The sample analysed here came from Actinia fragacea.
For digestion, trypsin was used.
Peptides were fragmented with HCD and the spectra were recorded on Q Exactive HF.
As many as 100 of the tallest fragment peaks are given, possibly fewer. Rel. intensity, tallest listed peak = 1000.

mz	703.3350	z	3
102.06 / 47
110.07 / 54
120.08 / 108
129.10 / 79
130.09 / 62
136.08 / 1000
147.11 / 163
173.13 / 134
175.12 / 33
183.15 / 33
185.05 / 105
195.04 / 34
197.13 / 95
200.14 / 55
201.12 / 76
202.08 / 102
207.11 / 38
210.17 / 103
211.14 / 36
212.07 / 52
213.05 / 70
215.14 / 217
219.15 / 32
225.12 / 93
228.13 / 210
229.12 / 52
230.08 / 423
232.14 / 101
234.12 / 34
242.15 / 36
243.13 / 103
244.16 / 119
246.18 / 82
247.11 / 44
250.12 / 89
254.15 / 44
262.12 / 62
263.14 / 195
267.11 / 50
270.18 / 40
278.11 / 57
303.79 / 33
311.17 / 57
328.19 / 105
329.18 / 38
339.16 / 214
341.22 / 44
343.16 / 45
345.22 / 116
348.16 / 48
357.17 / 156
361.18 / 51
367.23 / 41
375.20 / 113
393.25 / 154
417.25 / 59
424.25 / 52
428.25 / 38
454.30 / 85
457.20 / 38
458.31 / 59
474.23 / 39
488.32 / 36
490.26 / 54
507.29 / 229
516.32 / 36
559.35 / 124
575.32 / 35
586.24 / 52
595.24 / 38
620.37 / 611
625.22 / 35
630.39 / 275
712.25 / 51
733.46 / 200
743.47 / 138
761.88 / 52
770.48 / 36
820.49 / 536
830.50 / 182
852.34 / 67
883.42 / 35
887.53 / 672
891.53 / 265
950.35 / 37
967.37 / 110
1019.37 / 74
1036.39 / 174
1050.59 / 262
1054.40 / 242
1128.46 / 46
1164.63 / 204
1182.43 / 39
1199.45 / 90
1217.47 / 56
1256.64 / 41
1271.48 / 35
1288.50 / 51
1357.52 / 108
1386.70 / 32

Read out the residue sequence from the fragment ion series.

With m/z 703.3350 and charge 3+, the precursor has a neutral mass of 2106.983 Da.

We read the y series from the C-terminus, starting from water plus a proton (19.018):
y1 147.11: +128.09 = K
y2 246.18: +99.07 = V
y3 393.25: +147.07 = F
y4 507.29: +114.04 = N
y5 620.37: +113.08 = L/I
y6 733.46: +113.09 = L/I
y7 820.49: +87.03 = S
y8 891.53: +71.04 = A
y ion 1256.64: +365.11 = a stretch that the mass alone does not identify
What remains between the final y ion and the whole peptide (MH+)? 851.35 = a stretch that the mass alone does not identify

b ions in order from the N-terminus, measured from a proton (1.007):
b2 230.08: +229.07 = tentatively D + N, order unknown
b3 343.16: +113.08 = L/I
b4 457.20: +114.04 = N
b ion 852.34: +395.14 = a stretch that the mass alone does not identify
b ion 967.37: +115.03 = D
b ion 1054.40: +87.03 = S
b ion 1217.47: +163.07 = Y
b ion 1288.50: +71.03 = A

So far the sequence reads [gap 229.07]LN[gap 395.14]DSYASLLNFVK, with masses in place of the unread parts. L is written for L/I.

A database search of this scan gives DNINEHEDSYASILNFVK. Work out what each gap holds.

229.07 Da is DN, whose residues add up to 229.070.
395.14 Da is EHE, whose residues add up to 395.144.
The peptide's calculated mass is 2106.986 Da.

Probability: 99%
Peak identities: y1 147.11, y2 246.18, y3 393.25, y3^2 197.13, y4 507.29, y4^2 254.15, y5 620.37, y6 733.46, y6^2 367.23, y7 820.49, y8 891.53, y11 1256.64, y13^2 761.88, y15^2 883.42, b2 230.08, b3 343.16, b4 457.20, b7 852.34, b8 967.37, b9 1054.40, b10 1217.47, b11 1288.50, y1-H2O 129.10, y1-NH3 130.09, y4-NH3 490.26, b2-H2O 212.07, b2-NH3 213.05, b8-NH3 950.35, b9-H2O 1036.39, b10-H2O 1199.45, b11-NH3 1271.48, b12-H2O 1357.52, a2 202.08, internal SI-CO 173.13, internal NI-CO 200.14, internal SI 201.12, internal NI 228.13, internal NF-CO 234.12, internal NF 262.12, internal EH 267.11, internal INE-H2O 339.16, internal ILN 341.22, internal INE 357.17, internal NFV 361.18, internal LNF 375.20, internal SILN 428.25, imm E 102.06, imm H 110.07, imm F 120.08, imm Y 136.08